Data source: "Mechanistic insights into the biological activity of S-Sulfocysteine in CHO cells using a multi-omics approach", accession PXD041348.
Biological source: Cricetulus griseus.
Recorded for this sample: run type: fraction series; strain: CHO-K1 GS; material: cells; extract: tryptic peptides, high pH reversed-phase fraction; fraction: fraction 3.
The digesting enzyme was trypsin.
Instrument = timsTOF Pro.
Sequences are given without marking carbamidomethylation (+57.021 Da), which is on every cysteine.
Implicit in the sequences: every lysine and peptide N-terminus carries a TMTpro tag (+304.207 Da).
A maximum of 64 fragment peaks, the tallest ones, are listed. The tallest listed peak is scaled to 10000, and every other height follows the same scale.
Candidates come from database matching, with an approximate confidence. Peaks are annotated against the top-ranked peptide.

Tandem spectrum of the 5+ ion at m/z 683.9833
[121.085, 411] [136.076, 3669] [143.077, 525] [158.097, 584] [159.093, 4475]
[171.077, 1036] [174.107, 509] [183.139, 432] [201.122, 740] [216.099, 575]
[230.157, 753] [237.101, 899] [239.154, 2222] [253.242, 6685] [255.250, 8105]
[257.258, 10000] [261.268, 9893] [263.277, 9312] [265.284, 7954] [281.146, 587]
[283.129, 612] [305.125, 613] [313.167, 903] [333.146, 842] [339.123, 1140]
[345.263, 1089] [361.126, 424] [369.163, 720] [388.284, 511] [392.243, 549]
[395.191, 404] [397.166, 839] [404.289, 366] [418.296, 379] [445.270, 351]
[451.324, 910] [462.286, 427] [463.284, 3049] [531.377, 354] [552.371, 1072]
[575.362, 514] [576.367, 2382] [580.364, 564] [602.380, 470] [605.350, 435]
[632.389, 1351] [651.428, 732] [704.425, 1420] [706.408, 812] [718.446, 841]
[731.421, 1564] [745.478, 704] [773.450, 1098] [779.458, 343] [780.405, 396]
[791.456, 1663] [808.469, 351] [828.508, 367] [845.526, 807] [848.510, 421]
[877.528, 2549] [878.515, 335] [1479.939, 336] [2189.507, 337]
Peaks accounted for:
* 451.324 = y1 +K
* 552.371 = y2 +T
* 651.428 = y3 +V
* 877.528 = y5 +PE
* 1479.939 = y8 +GKL
* 848.510 = y10 2+ +TD
* 392.243 = b1 +S
* 463.284 = b2 +A
* 576.367 = b3 +L
* 704.425 = b4 +Q
* 791.456 = b5 +S
* 445.270 = b2-H2O
* 773.450 = b5-H2O
* 159.093 = W immonium
Call: SALQSINEWASQTTDGKLPEVTK (confidence 0.99)
Modifications: only the fixed ones
Theoretical neutral mass: 3414.8816 Da
Share of listed intensity explained: 20%
Bonds covered: 11 of 22
Observed mass: 3414.880 Da
Residues the ladder does not order: I6-T13, T14-D15, G16-L18, P19-E20